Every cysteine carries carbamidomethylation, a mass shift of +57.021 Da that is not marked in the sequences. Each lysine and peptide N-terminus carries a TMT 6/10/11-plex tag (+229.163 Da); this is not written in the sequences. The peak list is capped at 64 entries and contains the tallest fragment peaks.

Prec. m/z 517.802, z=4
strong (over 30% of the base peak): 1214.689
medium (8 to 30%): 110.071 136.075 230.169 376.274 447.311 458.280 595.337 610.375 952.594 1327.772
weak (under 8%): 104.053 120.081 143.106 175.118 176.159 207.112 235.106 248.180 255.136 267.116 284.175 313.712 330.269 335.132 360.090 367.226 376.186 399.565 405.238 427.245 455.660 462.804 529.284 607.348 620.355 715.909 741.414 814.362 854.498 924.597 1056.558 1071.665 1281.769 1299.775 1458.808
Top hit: LDHKFDLMYAK (prob. 0.99)
Mods: only the fixed ones | Chemical formula: C88[13C]12H157N18[15N]3O23S | Calculated mass: 2067.1796 Da | Explained intensity: 88% | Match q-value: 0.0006 | Observed mass: 2067.179 Da | Residues whose order the peaks leave open: L1-D2
Peak assignments:
- 104.053: immonium M
- 110.071: immonium H
- 120.081: immonium F
- 136.075: immonium Y
- 207.112: int(YA-CO)
- 230.169: intact tag
- 235.106: int(YA)
- 367.226: b5+++
- 376.186: int(FDL)
- 376.274: y1
- 447.311: y2
- 458.280: b2
- 595.337: b3
- 610.375: y3
- 620.355: int(KFD)
- 741.414: y4
- 854.498: y5
- 924.597: a4
- 952.594: b4
- 1214.689: b6
- 1299.775: a7
- 1327.772: b7
- 1458.808: b8

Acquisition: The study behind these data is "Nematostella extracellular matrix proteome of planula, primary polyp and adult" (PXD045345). Biological source: Nematostella vectensis. Sample details: material: decellularized mesoglea (extracellular matrix). Peptides were generated by digestion with trypsin. The mass spectrometer was Q Exactive.